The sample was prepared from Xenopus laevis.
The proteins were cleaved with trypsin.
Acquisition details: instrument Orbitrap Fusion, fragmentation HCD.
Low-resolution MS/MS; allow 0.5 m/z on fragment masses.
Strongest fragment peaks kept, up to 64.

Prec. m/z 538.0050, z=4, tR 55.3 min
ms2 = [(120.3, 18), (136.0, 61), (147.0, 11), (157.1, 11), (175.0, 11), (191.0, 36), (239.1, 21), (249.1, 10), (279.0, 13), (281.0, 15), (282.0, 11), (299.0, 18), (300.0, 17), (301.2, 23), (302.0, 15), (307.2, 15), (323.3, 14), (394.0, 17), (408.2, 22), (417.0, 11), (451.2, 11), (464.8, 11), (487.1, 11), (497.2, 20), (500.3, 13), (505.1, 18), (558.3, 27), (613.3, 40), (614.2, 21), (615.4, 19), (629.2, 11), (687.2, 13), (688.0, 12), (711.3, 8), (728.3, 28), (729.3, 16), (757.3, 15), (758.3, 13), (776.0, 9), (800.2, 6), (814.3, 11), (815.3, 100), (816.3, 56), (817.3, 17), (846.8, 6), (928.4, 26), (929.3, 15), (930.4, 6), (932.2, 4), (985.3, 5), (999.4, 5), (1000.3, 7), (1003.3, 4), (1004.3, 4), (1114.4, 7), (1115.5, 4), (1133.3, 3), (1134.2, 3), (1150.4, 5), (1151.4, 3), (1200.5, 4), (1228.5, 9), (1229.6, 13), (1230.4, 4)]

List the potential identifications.
- AFTHTAQYDDAISDYFRK (0.99)

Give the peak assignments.
mz,ion
136.0,Imm-Y
147.0,y1
191.0,a2
307.2,y4^2
408.2,y6^2
464.8,y7^2 or y11^3
500.3,y8^2
613.3,y4
614.2,y4 13C
629.2,b6
728.3,y5
729.3,y5 13C
757.3,b7
815.3,y6
816.3,y6 13C
846.8,y14^2
928.4,y7
929.3,y7 13C
999.4,y8
1114.4,y9
1115.5,y9 13C
1133.3,b10-17
1150.4,b10
1151.4,b10 13C
1229.6,y10
1230.4,y10 13C

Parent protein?
Bifunctional purine biosynthesis protein ATIC (LOC443576, Q6ING0), residues 180 to 197 (not unique: other genes encoding it, 3).

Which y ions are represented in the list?
y1, y4, y5, y6, y7, y8, y9, y10 and y14.

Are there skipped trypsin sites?
The peptide has 1, after R17.

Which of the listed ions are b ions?
b6, b7 and b10.